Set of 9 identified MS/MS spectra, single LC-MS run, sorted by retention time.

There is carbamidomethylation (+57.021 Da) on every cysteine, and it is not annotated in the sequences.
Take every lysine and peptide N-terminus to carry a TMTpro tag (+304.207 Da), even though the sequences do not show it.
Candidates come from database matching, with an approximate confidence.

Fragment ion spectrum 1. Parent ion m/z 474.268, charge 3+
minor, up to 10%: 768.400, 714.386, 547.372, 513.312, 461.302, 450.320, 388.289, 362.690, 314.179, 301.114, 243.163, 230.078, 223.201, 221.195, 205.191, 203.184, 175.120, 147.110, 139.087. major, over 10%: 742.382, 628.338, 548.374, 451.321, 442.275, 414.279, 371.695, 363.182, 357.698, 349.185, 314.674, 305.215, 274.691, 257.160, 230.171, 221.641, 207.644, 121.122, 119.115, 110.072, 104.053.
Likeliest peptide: HADNMPK (confidence 99%)
Interpreted peaks:
* 451.32 = y1
* 548.37 = y2
* 274.69 = y2²⁺
* 442.28 = b1
* 221.64 = b1²⁺
* 513.31 = b2
* 257.16 = b2²⁺
* 628.34 = b3
* 314.67 = b3²⁺
* 742.38 = b4
* 371.70 = b4²⁺
* 362.69 = b4-H2O²⁺
* 363.18 = b4-NH3²⁺
* 414.28 = a1
* 714.39 = a4
* 230.08 = int. DN
* 301.11 = int. ADN
* 104.05 = imm M
* 110.07 = imm H
* 305.22 = cleaved tag

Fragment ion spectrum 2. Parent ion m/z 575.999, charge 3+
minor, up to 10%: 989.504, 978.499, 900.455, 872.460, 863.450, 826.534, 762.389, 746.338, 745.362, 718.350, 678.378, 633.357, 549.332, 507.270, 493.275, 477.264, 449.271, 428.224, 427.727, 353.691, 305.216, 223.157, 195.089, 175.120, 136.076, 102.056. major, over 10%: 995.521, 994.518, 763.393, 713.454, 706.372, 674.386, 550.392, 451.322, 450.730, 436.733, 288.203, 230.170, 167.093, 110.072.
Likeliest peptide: GSQEGHIYVK (confidence 99%)
Interpreted peaks:
* 451.32 = y1
* 550.39 = y2
* 713.45 = y3
* 826.53 = y4
* 449.27 = b2
* 706.37 = b4
* 763.39 = b5
* 900.46 = b6
* 450.73 = b6²⁺
* 507.27 = b7²⁺
* 995.52 = b7-H2O
* 549.33 = a3
* 678.38 = a4
* 872.46 = a6
* 167.09 = int. GH-CO
* 195.09 = int. GH
* 102.06 = imm E
* 110.07 = imm H
* 136.08 = imm Y
* 305.22 = cleaved tag

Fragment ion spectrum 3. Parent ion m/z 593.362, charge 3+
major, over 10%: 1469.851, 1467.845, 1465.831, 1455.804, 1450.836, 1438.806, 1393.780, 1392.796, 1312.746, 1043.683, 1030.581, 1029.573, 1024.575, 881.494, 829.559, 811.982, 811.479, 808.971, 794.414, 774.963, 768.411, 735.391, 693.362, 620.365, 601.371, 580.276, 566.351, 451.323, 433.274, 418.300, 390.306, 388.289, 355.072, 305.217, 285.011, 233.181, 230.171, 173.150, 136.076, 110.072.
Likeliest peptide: CDLTTKK (confidence 90%)
Interpreted peaks:
* 451.32 = y1
* 580.28 = b2
* 693.36 = b3
* 794.41 = b4
* 305.22 = cleaved tag

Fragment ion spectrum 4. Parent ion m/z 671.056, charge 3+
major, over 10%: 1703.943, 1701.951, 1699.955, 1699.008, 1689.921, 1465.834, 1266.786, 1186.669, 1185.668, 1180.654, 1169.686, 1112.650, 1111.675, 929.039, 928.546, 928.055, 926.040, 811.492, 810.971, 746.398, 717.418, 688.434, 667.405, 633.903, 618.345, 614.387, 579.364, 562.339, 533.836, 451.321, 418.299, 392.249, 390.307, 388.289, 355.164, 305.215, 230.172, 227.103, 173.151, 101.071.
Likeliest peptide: KQSNAMEYK (confidence 90%)
Interpreted peaks:
* 451.32 = y1
* 614.39 = y2
* 533.84 = b4²⁺
* 101.07 = imm Q
* 305.22 = cleaved tag

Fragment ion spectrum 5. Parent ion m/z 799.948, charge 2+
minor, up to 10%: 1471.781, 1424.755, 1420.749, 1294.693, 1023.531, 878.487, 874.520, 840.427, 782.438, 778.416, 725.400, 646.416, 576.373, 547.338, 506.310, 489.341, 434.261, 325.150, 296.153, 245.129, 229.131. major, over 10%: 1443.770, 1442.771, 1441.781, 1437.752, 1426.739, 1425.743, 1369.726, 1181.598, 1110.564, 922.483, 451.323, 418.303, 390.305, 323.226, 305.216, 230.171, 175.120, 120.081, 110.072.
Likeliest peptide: LASTGSGQSFLAR (confidence 99%)
Interpreted peaks:
* 175.12 = y1
* 506.31 = y4
* 778.42 = y7
* 922.48 = y9
* 1023.53 = y10
* 1110.56 = y11
* 1181.60 = y12
* 418.30 = b1
* 489.34 = b2
* 576.37 = b3
* 878.49 = b7
* 229.13 = y2-NH3
* 390.31 = a1
* 120.08 = imm F
* 305.22 = cleaved tag

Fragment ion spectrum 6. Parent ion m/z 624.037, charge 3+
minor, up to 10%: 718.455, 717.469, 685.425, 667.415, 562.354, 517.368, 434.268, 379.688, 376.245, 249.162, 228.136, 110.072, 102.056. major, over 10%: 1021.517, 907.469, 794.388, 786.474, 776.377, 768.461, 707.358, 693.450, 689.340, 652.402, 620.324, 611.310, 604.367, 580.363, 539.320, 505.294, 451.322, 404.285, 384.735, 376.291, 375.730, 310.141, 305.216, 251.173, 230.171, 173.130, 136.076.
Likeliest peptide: VPPSTVEYLEK (confidence 99%)
Interpreted peaks:
* 451.32 = y1
* 580.36 = y2
* 693.45 = y3
* 404.29 = b1
* 685.43 = b4
* 786.47 = b5
* 562.35 = y2-H2O
* 667.42 = b4-H2O
* 768.46 = b5-H2O
* 376.29 = a1
* 611.31 = int. PPSTVE
* 102.06 = imm E
* 136.08 = imm Y
* 305.22 = cleaved tag

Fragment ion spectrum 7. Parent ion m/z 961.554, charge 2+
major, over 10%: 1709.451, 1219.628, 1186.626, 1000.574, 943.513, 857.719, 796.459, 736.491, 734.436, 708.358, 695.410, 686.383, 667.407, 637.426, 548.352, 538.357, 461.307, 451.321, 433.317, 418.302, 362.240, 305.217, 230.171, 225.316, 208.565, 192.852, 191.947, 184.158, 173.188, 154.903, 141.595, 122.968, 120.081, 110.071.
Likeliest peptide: GVSFTFGADVVSK (confidence 99%)
Interpreted peaks:
* 451.32 = y1
* 538.36 = y2
* 637.43 = y3
* 736.49 = y4
* 362.24 = b1
* 461.31 = b2
* 695.41 = b4
* 796.46 = b5
* 1186.63 = b9
* 433.32 = a2
* 120.08 = imm F
* 305.22 = cleaved tag

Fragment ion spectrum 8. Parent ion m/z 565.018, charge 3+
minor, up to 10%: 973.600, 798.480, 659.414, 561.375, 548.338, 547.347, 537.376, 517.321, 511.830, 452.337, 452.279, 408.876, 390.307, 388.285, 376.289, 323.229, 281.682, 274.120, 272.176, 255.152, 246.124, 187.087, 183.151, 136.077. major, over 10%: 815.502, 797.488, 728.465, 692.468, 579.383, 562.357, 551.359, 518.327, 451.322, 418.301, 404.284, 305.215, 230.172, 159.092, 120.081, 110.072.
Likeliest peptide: VNPLSWIQK (confidence 99%)
Interpreted peaks:
* 451.32 = y1
* 579.38 = y2
* 692.47 = y3
* 404.28 = b1
* 518.33 = b2
* 728.47 = b4
* 815.50 = b5
* 562.36 = y2-NH3
* 281.68 = y2-NH3²⁺
* 797.49 = b5-H2O
* 798.48 = b5-NH3
* 376.29 = a1
* 246.12 = int. SW-CO
* 274.12 = int. SW
* 159.09 = imm W
* 305.22 = cleaved tag

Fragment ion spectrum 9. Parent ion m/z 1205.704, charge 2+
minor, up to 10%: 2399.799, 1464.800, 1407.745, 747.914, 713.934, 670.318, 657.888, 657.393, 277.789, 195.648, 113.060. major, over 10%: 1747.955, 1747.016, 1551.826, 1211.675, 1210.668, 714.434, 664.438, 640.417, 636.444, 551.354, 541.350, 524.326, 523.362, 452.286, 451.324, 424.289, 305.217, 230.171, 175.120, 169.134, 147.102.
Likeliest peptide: FVLPVSGPVPWGTEVPGVIR (confidence 90%)
Interpreted peaks:
* 175.12 = y1
* 541.35 = y5
* 640.42 = y6
* 1210.67 = y11
* 452.29 = b1
* 551.35 = b2
* 664.44 = b3
* 524.33 = y5-NH3
* 424.29 = a1
* 523.36 = a2
* 636.44 = a3
* 670.32 = int. PWGTEV
* 305.22 = cleaved tag
* 1211.68 = y11 iso1

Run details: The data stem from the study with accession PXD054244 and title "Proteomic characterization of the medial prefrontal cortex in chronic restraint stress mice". Biological source: Mus musculus. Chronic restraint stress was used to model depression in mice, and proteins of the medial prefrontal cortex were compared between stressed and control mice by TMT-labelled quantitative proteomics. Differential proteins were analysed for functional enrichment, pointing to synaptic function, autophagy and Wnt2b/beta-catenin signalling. Conditions of this sample: material: medial prefrontal cortex. enzyme=trypsin. For these measurements the instrument was Orbitrap Fusion Lumos.